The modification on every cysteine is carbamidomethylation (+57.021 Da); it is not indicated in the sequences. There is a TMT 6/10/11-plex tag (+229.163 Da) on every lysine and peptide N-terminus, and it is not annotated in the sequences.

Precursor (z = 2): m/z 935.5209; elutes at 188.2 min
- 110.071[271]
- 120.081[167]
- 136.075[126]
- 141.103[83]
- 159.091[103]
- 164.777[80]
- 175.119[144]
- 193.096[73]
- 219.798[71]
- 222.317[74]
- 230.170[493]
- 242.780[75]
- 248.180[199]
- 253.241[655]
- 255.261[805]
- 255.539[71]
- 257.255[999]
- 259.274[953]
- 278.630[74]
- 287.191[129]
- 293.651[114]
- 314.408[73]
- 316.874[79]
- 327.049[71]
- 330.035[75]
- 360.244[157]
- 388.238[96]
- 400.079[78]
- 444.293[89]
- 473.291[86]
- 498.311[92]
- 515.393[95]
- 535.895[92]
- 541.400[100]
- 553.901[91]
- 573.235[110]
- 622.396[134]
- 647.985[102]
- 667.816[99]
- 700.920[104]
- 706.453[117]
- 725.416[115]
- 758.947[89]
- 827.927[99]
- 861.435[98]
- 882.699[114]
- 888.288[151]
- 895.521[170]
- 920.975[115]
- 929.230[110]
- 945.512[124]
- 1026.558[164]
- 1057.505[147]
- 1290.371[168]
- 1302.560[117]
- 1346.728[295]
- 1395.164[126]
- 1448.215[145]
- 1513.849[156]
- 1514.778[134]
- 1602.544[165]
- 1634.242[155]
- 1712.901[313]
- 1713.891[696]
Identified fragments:
y1: 175.12
b1: 287.19
b2: 388.24
b5: 725.42
b7: 895.52
b8: 1026.56
a2: 360.24
H immonium: 110.07
W immonium: 159.09
whole tag: 230.17
Match: GTHSIGLMWWLLAR
Confidence: 0.90
Other contenders: none found
Modifications: only the fixed ones; Chemical formula: C85[13C]4H137N22[15N]O19S; Explained intensity: 16%; Bond coverage: 6 of 13; Source protein: Small ribosomal subunit protein uS2 (MGAL_10B014739, A0A8B6EKC0); Position in protein: 167-180; Measured neutral mass: 1869.027 Da; Residues whose order the peaks leave open: H3-I5, G6-L7, W9-A13

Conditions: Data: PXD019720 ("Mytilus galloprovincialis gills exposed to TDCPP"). Species sampled: Mytilus galloprovincialis. Sample conditions: run type: fraction series; material: gills; mixed conditions: control, solvent control (acetone) and TDCPP 10 µg/L at 7 and 28 days; extract: high pH reversed-phase peptide fraction; fraction: fraction 8. enzyme=trypsin. Measurements were performed with LTQ Orbitrap Elite as the instrument.